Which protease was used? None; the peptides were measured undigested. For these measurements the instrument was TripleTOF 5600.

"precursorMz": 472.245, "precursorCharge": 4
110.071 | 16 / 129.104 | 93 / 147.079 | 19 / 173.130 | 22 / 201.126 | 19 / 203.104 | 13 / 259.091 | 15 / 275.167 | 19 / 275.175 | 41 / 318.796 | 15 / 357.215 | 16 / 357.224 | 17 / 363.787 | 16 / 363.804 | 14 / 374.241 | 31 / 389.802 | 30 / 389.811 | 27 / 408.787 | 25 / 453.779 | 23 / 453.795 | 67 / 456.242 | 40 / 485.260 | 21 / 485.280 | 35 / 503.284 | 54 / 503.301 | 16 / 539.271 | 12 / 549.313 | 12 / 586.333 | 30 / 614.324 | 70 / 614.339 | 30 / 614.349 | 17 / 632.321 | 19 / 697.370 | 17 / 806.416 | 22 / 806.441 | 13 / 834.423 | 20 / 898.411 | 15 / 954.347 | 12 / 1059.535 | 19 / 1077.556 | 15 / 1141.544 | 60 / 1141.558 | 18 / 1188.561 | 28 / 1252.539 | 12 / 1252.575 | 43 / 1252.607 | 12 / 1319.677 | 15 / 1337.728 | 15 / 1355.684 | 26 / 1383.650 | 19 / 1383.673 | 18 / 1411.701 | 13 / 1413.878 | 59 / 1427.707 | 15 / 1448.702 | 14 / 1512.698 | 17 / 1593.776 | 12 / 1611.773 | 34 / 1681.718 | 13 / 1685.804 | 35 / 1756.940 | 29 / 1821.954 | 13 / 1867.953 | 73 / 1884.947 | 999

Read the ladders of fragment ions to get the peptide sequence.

Precursor m/z = 472.245, charge = 4+, neutral mass = 1884.951 Da.

In the y series, reading runs from the C-terminus and begins at water plus a proton (19.018):
y1 147.079: +128.061 = Q
y2 275.175: +128.096 = K
y3 374.241: +99.066 = V
y4 503.284: +129.043 = E
y5 632.321: +129.037 = E
y 1685.804: +1053.483 = a gap, left open
Delta (MH+ - last y): 200.15 = a gap, left open

The b ladder begins at 1.007 (a proton) and is read from the N-terminus:
b2 201.126: +200.119 = a mass that would fit L/I + S, or T + V
b3 357.224: +156.098 = R
b4 485.280: +128.056 = Q
b5 614.324: +129.044 = E
b7 898.411: +284.087 = a mass that would fit H + M(+15.99)
b9 1141.544: +243.133 = a mass that would fit D + K, or R + S
b11 1383.673: +242.129 = a mass that would fit E + L/I, or K + N
b12 1512.698: +129.025 = E
b13 1611.773: +99.075 = V
Mass difference, last b ion to MH+ minus H2O: 256.17 = tentatively K + K

b 1141.544 plus y 632.321 differs from the neutral mass plus two protons by 113.10 = L/I

Reading, N- to C-terminus: [200.119 Da]RQE[284.087 Da][243.133 Da]LEEVKQ (unresolved stretches are given as masses). L is written for L/I.

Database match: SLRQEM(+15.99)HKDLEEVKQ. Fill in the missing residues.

200.119 Da is SL, whose residues add up to 200.116.
284.087 Da is M(+15.99)H, whose residues add up to 284.094.
243.133 Da is KD, whose residues add up to 243.122.
Whole peptide: calculated 1884.936 Da, measured 1884.951.

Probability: 0.99
Peak labels: b5+ at 614.324 | b9+ at 1141.544 | y4+ at 503.284 | y2+ at 275.175 | precursor-CH4SO++++ at 456.242 | b4+ at 485.280 | y13+ at 1685.804 | b13+ at 1611.773 | y3+ at 374.241 | a5+ at 586.333 | a2+ at 173.130 | y13-H2O++ at 834.423 | y1+ at 147.079 | y11-H2O+ at 1383.650 | b2+ at 201.126 | y5+ at 632.321 | b11+ at 1383.673 | b12+ at 1512.698 | b3+ at 357.224 | imm. H at 110.071 | y3-NH3+ at 357.215 | b7+ at 898.411 | b11-CH4SO+ at 1319.677 | b12-CH4SO+ at 1448.702 | b13-H2O+ at 1593.776